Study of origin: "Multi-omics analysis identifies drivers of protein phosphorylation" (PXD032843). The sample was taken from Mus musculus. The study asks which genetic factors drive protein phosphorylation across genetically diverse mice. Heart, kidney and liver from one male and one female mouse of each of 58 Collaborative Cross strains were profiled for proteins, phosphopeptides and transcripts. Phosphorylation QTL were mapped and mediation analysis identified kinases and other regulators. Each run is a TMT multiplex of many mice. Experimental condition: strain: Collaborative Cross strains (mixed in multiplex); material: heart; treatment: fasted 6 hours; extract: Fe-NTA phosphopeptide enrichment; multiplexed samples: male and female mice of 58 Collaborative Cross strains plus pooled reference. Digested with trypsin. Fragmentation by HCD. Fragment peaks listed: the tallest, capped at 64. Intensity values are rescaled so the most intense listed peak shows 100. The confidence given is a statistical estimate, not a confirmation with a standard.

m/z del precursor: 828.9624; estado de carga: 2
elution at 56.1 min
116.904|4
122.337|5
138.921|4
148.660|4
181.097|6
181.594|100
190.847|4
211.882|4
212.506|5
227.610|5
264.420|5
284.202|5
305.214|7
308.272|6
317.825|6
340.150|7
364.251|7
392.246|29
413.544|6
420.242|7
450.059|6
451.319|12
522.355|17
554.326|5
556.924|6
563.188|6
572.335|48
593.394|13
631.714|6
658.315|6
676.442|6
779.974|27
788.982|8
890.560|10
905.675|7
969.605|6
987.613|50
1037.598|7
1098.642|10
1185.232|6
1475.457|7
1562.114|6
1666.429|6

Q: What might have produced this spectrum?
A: [TMTpro]-SPT[Phospho]PPSIAAK[TMTpro]
Confidence: 99%

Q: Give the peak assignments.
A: {"cleaved tag": 305.214, "a1": 364.251, "b1": 392.246, "y1": 451.319, "y2": 522.355, "b3-H3PO4": 572.335, "y3": 593.394, "precursor-H3PO4 2+": 779.974, "y6": 890.560, "y7-H2O": 969.605, "y7": 987.613, "b8-H3PO4": 1037.598}

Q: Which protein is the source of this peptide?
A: Titin (Ttn, A2ASS6), residues 264 to 273.